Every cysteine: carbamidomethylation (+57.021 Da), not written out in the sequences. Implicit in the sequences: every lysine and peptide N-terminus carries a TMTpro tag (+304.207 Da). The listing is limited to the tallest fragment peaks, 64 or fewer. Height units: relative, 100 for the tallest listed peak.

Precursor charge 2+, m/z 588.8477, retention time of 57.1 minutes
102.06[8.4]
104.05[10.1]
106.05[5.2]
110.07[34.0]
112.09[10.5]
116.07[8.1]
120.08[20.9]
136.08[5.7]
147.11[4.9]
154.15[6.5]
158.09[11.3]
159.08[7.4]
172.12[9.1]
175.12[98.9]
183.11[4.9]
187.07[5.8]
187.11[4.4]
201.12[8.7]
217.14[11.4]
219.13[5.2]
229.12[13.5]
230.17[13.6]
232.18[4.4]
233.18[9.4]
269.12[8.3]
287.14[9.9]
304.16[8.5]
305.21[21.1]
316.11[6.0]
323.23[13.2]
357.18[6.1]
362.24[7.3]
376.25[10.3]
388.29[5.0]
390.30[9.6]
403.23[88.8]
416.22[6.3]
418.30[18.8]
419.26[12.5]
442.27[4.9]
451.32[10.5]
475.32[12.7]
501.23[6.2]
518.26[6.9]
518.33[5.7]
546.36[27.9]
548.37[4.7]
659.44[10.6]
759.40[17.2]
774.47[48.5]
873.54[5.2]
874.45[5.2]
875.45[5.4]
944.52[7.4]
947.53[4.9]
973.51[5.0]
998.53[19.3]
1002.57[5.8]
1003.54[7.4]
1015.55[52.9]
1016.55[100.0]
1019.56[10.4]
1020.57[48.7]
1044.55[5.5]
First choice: LGAIDVER
Estimated probability: 99%
Modified residues: only the fixed ones
Error: -2.2 ppm
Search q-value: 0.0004
Protein: Copper-transporting ATPase 1 (ATP7A, Q04656)
Protein's organism: Homo sapiens
Assigned peaks: immonium E at 102.06 | immonium R-NH3 at 112.09 | y1-NH3 at 158.09 | y1 at 175.12 | y2-NH3 at 287.14 | y2 at 304.16 | tag ion at 305.21 | GAID internal at 357.18 | a1 at 390.30 | y3 at 403.23 | b1 at 418.30 | b2 at 475.32 | y4-NH3 at 501.23 | y4 at 518.26 | b3 at 546.36 | b4 at 659.44 | y7 at 759.40 | b5 at 774.47 | b6 at 873.54

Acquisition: Conditions of this sample: organism: Homo sapiens; influenza A virus; strain: A549; material: cells; fraction: F13. The proteins had been digested by trypsin. Dissociation method: HCD.